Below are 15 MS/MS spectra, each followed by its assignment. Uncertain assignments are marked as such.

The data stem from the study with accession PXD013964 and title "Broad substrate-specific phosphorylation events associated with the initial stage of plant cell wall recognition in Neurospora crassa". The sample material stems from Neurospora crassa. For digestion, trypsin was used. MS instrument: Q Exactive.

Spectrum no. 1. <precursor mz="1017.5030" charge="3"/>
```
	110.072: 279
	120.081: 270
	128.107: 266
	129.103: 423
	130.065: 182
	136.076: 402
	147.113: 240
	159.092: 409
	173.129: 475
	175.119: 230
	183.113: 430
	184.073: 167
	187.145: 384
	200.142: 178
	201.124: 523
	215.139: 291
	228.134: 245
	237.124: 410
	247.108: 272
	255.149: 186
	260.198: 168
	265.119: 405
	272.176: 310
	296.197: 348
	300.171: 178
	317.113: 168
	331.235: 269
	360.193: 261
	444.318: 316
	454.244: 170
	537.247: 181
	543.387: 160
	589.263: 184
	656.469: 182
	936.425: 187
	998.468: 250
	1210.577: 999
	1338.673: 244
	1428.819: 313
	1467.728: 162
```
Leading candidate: VTLSDWTYFENLLEKPDAEYEIAFR with an M+1 precursor
Confidence in the match: low, 55%
Other contenders: something unlisted, low, 45%
Interpreted peaks:
120.081: Imm-F
136.076: Imm-Y
159.092: Imm-W
173.129: a2
175.119: y1
183.113: b2-H2O
201.124: b2
296.197: b3-H2O
1210.577: y10
1338.673: y11
1467.728: y12

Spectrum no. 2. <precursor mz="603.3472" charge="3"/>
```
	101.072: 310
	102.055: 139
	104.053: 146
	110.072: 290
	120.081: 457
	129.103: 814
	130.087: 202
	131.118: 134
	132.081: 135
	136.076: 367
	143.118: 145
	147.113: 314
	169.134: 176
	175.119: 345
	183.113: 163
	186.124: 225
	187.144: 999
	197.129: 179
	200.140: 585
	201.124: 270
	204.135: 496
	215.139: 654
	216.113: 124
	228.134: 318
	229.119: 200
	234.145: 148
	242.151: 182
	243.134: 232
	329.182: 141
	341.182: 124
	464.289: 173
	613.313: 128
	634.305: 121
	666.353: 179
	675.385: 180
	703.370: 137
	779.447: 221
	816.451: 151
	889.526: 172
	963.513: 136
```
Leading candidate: TINILAIDHAGAGVNLSK with an M+1 precursor
Confidence in the match: moderate, 75%
Other contenders: something unlisted, very low, 25%
Interpreted peaks:
110.072: Imm-H
129.103: y1-H2O
130.087: y1-NH3
147.113: y1
187.144: a2
197.129: b2-H2O
215.139: b2
228.134: internal AGV
234.145: y2
329.182: b3
816.451: y9

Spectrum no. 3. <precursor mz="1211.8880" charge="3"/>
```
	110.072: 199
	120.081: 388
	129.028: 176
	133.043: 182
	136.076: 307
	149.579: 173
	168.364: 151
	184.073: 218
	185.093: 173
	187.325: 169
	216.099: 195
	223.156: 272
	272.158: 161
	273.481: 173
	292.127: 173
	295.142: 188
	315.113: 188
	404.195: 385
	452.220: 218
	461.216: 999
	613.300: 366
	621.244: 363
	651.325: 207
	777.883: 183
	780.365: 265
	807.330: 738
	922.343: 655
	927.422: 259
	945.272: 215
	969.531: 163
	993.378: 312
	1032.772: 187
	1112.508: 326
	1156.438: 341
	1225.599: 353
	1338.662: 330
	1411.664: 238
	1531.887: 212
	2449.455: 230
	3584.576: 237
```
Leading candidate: HINSAQEFANLLN(deam)TTQYVVADFYADWC(cam)GPC(cam)K
Confidence in the match: low, 55%
Other contenders: HINSAQEFANLLNTTQYVVADFYADWC(cam)GPC(cam)K with an M+1 precursor, very low, 30%; something unlisted, very low, 15%
Interpreted peaks under the best match:
110.072: Imm-H
120.081: Imm-F
133.043: Imm-C(cam)
136.076: Imm-Y
223.156: a2
292.127: internal QY
315.113: internal C(cam)GP
404.195: y3
452.220: b4
461.216: y4
613.300: b11²⁺
621.244: y5
651.325: b6
777.883: b14²⁺
780.365: b7
807.330: y6
922.343: y7
927.422: b8
993.378: y8
1112.508: b10
1156.438: y9
1225.599: b11
1338.662: b12

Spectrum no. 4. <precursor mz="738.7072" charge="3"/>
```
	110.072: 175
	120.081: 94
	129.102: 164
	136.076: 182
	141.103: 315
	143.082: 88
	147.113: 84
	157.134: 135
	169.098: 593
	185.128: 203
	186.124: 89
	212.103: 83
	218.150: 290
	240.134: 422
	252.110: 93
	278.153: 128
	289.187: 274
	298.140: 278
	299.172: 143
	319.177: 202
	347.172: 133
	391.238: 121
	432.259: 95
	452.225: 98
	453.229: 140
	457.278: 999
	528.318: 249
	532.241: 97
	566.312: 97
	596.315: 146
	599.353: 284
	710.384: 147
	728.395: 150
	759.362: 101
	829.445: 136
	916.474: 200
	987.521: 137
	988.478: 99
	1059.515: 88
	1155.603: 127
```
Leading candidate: no peptide assigned

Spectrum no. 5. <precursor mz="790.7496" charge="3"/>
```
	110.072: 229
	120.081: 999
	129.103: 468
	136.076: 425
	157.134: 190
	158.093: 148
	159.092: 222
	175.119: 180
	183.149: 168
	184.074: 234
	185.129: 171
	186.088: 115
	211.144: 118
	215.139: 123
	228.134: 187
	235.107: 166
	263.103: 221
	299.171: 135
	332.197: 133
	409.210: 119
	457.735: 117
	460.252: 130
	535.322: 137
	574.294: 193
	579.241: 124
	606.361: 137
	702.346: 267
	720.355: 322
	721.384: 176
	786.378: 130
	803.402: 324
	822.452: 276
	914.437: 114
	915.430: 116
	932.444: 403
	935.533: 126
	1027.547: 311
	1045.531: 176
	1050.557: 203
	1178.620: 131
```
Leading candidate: no peptide assigned

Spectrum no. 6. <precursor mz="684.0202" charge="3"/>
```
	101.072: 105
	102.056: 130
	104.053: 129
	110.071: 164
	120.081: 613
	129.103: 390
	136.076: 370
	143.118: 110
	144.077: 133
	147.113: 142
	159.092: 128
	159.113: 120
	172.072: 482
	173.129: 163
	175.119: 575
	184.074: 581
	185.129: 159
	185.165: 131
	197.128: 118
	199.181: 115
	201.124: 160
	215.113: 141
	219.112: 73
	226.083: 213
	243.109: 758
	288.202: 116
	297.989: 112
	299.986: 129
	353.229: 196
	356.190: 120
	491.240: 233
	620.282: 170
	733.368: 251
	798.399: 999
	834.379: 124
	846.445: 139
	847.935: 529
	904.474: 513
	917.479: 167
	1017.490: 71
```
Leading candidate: NGAIVPMEVTVALLENAMR + a sodium ion in place of a proton (+21.982 Da) (site open)
Confidence in the match: high, 90%
Interpreted peaks:
102.056: Imm-E
104.053: Imm-M
144.077: a2
172.072: b2
173.129: internal VT-CO
175.119: y1
185.129: internal AI
197.128: internal VP
201.124: internal VT
215.113: a3
226.083: b3-NH3
243.109: b3
356.190: b4
491.240: y4
620.282: y5
733.368: y6
798.399: y14²⁺
834.379: b8
846.445: y7
847.935: y15²⁺
904.474: y16²⁺
917.479: y8

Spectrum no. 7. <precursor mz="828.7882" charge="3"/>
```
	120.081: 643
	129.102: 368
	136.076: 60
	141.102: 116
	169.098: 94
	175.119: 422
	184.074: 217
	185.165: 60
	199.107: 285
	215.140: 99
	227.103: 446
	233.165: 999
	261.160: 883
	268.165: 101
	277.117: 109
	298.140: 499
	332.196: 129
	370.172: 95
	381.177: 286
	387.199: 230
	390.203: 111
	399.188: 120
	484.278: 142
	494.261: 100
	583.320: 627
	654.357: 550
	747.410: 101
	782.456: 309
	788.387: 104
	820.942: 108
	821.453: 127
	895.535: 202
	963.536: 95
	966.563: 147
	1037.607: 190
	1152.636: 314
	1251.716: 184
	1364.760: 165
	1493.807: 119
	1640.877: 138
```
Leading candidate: IFAPEATLFELVDAALKAPVPDR with an M+1 precursor
Confidence in the match: very high, 99%
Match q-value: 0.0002
Interpreted peaks:
120.081: Imm-F
141.102: internal AP-CO
169.098: internal AP
175.119: y1
199.107: internal PE-CO
215.140: internal TL
227.103: internal PE
233.165: a2
261.160: b2
268.165: internal APV
277.117: internal FE
298.140: internal APE
332.196: b3
370.172: y3-NH3
387.199: y3
390.203: internal LFE
399.188: internal PEAT
583.320: y5
654.357: y6
747.410: y14²⁺
782.456: y7
820.942: y15²⁺
895.535: y8
963.536: y18²⁺
966.563: y9
1037.607: y10
1152.636: y11
1251.716: y12

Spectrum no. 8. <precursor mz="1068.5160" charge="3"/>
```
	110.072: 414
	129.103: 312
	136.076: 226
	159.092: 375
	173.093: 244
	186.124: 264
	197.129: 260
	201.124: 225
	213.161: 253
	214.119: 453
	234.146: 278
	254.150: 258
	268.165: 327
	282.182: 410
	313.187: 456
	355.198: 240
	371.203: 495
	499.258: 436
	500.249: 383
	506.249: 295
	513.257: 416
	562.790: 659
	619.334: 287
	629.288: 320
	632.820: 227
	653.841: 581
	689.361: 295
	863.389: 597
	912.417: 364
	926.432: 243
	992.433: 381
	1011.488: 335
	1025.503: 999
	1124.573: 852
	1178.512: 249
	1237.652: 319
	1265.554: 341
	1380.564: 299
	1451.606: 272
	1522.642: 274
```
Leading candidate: ISGTTGHSQGVVLSAITAAADSWESFEEHSK with an M+1 precursor
Confidence in the match: very high, 99%
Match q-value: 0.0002
Interpreted peaks:
110.072: Imm-H
129.103: y1-H2O
159.092: Imm-W
173.093: internal TA
201.124: b2
213.161: internal VL
214.119: internal AAA
234.146: y2
371.203: y3
499.258: b6-H2O
500.249: y4
513.257: b11²⁺
562.790: b12²⁺
619.334: b13²⁺
629.288: y5
653.841: b14-H2O²⁺
689.361: b15-H2O²⁺
863.389: y7
926.432: b10
992.433: y8
1025.503: b11
1124.573: b12
1178.512: y9
1237.652: b13
1265.554: y10
1380.564: y11
1451.606: y12
1522.642: y13

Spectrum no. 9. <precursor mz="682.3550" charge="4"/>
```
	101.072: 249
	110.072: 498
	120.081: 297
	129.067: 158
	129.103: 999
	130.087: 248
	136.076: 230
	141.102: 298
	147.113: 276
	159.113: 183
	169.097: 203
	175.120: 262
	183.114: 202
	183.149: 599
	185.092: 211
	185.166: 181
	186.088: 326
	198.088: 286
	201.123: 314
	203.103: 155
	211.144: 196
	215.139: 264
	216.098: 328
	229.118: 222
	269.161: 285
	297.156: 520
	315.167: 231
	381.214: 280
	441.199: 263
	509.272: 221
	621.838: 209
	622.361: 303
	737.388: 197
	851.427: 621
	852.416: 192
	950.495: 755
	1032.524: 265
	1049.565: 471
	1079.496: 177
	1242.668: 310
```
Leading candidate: LDQGQGQKDEGNLVPIDDLADEVKK with an M+2 precursor
Confidence in the match: low, 55%
Other contenders: something unlisted, low, 45%
Interpreted peaks:
101.072: Imm-Q
129.103: y1-H2O
130.087: y1-NH3
147.113: y1
201.123: a2
229.118: b2
621.838: y11²⁺
1032.524: y9
1242.668: y11

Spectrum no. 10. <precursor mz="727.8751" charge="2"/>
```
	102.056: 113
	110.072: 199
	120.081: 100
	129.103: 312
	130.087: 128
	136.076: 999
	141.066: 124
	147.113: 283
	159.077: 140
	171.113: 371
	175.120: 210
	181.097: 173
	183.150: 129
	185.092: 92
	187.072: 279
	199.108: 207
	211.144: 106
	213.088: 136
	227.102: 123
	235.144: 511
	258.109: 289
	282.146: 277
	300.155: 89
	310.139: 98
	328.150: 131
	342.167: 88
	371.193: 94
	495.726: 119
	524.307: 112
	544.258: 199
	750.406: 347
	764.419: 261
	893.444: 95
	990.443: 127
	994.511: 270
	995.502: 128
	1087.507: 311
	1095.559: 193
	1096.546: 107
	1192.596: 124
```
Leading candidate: VYPTTEPE(me)TYIK
Confidence in the match: low, 50%
Other contenders: VYPTTE(me)PETYIK, very low, 35%
Interpreted peaks under the best match:
102.056: Imm-E
129.103: y1-H2O
130.087: y1-NH3
136.076: Imm-Y
147.113: y1
235.144: a2
282.146: internal PTT-H2O
300.155: internal PTT
310.139: internal TEP-H2O
328.150: internal TEP
342.167: internal PE(me)T
524.307: y4
764.419: y6
994.511: y8
1095.559: y9
1192.596: y10

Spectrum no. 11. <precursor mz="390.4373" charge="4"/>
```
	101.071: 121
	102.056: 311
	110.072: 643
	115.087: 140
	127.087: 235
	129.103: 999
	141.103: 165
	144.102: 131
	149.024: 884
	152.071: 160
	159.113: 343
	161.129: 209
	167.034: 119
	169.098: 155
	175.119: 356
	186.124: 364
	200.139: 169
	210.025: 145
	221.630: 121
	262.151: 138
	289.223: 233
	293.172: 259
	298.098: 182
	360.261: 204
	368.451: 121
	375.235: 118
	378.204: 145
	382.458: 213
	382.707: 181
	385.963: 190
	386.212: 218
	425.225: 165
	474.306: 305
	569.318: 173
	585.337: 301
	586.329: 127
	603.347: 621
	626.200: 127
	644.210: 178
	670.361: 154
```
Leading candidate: NVC(cam)HGSDSVENAK(me)K
Confidence in the match: very low, 30%
Other contenders: NVC(cam)HGSDSVENAKK(me), very low, 10%; something unlisted, low, 60%
Interpreted peaks under the best match:
102.056: Imm-E
110.072: Imm-H
129.103: y1-H2O
186.124: a2
289.223: y2
293.172: y5-H2O²⁺
360.261: y3
474.306: y4
585.337: y5-H2O
586.329: y5-NH3
603.347: y5

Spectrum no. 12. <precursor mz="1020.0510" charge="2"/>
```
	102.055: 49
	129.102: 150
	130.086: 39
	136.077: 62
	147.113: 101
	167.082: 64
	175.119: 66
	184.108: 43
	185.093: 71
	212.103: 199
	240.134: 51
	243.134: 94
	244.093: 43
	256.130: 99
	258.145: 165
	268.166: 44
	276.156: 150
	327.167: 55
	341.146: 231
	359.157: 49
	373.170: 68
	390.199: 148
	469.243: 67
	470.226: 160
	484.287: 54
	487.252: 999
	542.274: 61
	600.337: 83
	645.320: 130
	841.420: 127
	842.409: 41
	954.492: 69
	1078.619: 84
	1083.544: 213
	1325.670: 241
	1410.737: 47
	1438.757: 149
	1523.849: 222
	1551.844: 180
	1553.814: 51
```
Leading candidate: RVVENNELELEIIPNEK with an M+1 precursor
Confidence in the match: very high, 99%
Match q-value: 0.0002
Interpreted peaks:
102.055: Imm-E
129.102: y1-H2O
130.086: y1-NH3
147.113: y1
184.108: internal PN-CO
212.103: internal PN
243.134: internal EL
244.093: internal EN
258.145: y2-H2O
276.156: y2
341.146: internal PNE
373.170: y3-NH3
390.199: y3
469.243: y4-H2O
470.226: y4-NH3
484.287: b4
487.252: y4
542.274: b9²⁺
600.337: y5
841.420: b7
1083.544: b9
1325.670: b11
1438.757: b12
1523.849: a13
1551.844: b13

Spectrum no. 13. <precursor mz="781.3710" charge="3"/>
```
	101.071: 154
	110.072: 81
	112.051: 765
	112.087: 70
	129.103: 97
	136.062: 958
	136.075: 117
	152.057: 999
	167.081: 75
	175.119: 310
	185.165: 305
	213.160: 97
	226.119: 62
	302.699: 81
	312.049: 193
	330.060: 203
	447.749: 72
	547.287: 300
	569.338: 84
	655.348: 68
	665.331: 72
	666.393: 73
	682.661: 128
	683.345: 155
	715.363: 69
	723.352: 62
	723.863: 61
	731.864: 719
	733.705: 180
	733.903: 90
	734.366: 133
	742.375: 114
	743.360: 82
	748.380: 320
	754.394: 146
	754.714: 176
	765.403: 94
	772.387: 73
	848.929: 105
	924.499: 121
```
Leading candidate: LVQGQSEPDRYRPTS(ph)PTSSR with an M+1 precursor
Confidence in the match: moderate, 75%
Other contenders: LVQGQSEPDRYRPT(ph)SPTSSR with an M+1 precursor, very low, 5%; something unlisted, very low, 20%
Interpreted peaks under the best match:
101.071: Imm-Q
112.087: Imm-R-NH3
136.075: Imm-Y
175.119: y1
185.165: a2
213.160: b2
547.287: y5
715.363: b12²⁺
742.375: b7
748.380: p-H3PO4³⁺
848.929: b15-H3PO4²⁺

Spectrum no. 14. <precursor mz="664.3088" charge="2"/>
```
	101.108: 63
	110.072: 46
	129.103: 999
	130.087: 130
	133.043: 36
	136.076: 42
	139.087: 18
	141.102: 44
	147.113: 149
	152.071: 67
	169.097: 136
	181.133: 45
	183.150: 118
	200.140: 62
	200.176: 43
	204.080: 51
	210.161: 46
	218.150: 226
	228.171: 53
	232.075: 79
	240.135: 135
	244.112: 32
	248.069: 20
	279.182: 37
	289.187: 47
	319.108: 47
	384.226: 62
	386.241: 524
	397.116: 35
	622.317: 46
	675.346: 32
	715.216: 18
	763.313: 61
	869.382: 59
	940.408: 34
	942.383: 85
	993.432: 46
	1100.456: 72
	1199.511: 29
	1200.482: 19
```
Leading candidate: unassigned

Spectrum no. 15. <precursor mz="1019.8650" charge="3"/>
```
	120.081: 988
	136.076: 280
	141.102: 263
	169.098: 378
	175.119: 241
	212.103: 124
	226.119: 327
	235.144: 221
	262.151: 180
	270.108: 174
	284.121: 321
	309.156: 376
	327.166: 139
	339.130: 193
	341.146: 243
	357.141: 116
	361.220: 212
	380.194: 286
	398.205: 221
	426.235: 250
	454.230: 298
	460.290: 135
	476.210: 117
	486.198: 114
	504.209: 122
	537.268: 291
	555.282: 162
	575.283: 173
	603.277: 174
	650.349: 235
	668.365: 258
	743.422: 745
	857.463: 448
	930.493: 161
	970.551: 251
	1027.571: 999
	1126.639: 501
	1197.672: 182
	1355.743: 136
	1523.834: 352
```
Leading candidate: YVPADGITLPDGSFVPAGTAVGLNPWVVSR with an M+2 precursor
Confidence in the match: high, 90%
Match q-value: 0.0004
Interpreted peaks:
120.081: Imm-F
136.076: Imm-Y
141.102: internal PA-CO
169.098: internal PA
175.119: y1
212.103: internal NP
226.119: internal PAG
235.144: a2
262.151: y2
270.108: internal PDG
327.166: internal PAGT
341.146: internal PADG
357.141: internal PDGS
361.220: y3
398.205: internal PAGTA
454.230: internal PADGI
460.290: y4
504.209: internal PDGSF
575.283: a6
603.277: b6
743.422: y6
857.463: y7
930.493: b9
970.551: y8
1027.571: y9
1126.639: y10
1197.672: y11
1355.743: y13
1523.834: y15